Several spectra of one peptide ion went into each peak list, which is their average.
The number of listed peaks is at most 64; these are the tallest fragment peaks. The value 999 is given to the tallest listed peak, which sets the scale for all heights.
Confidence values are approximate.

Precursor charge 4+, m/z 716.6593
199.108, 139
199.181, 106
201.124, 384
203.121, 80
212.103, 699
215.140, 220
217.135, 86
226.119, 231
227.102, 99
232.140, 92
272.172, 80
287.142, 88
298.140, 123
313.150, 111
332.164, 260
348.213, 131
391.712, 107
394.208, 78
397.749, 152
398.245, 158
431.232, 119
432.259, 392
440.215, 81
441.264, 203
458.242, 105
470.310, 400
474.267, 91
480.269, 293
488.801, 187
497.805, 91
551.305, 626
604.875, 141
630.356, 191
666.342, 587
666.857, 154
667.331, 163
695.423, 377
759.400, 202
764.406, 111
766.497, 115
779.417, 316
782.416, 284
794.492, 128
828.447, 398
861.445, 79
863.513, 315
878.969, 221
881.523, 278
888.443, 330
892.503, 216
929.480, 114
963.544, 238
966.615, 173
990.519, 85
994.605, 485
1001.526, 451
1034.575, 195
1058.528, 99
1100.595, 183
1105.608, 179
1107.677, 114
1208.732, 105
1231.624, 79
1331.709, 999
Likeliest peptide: SRLLPQVSLITPNLPEAAALLDAPHAR
Confidence: almost certain
Molecular formula: C128H215N37O37
Protein match: Hydroxymethylpyrimidine/phosphomethylpyrimidine kinase (thiD, P76422)
Species: Escherichia coli
Peaks accounted for:
- internal TP, 199.108
- internal SL, 201.124
- internal PN, 212.103
- internal IT, 215.140
- internal PQ, 226.119
- internal PE, 227.102
- internal PEA, 298.140
- internal TPN, 313.150
- b6++, 348.213
- b7++, 397.749
- b8-H2O++, 432.259
- internal PEAAA, 440.215
- b8++, 441.264
- b4, 470.310
- y4, 480.269
- b9-H2O++, 488.801
- b9++, 497.805
- y5, 551.305
- b11++, 604.875
- b6, 695.423
- a7, 766.497
- y7, 779.417
- b7, 794.492
- y16++, 828.447
- b8-H2O, 863.513
- y17++, 878.969
- b8, 881.523
- y8, 892.503
- y9, 963.544
- a9, 966.615
- b9, 994.605
- y10, 1034.575
- y11, 1105.608
- b10, 1107.677
- b11, 1208.732
- y13, 1331.709

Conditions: Biological source: Escherichia coli. The fragmentation method was HCD.